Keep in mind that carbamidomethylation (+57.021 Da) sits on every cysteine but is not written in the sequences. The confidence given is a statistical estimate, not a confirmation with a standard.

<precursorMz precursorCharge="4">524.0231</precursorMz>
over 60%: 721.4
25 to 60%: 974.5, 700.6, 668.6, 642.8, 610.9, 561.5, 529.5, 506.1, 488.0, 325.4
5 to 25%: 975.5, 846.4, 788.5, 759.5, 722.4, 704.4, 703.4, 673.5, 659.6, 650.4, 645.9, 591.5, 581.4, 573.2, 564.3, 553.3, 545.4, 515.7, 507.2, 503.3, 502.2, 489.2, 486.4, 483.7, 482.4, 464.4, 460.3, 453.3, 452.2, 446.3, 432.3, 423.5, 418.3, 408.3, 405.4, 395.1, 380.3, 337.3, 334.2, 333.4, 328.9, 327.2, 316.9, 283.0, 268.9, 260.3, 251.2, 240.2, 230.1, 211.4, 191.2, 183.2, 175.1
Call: KKPLNIDYM[Oxidation]GEDQLREK, probability 99%
Mods: oxidation on M9 | Error: +0.5 ppm | Matched intensity: 28% | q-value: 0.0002 | From protein: Troponin T, slow skeletal muscle (Tnnt1, O88346) | Residues: 190-206 | Protein's organism: Mus musculus
Ion assignments:
- b2-NH3+, 240.2
- b8+++ or y8+++, 325.4
- y5++ or b3-NH3+, 337.3
- b7++, 405.4
- y3+, 432.3
- y8++, 488.0
- y4+, 545.4
- y9++, 561.5
- b5+, 581.4
- y10++, 642.8
- y5+, 673.5
- y11++, 700.6
- y6+, 788.5
- y8+, 974.5
- y8+ M+1, 975.5

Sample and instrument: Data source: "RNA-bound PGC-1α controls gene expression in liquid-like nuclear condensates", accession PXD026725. Sample source (organism): Mus musculus. Enzyme: trypsin. Expect fragment mass errors of up to 0.5 m/z.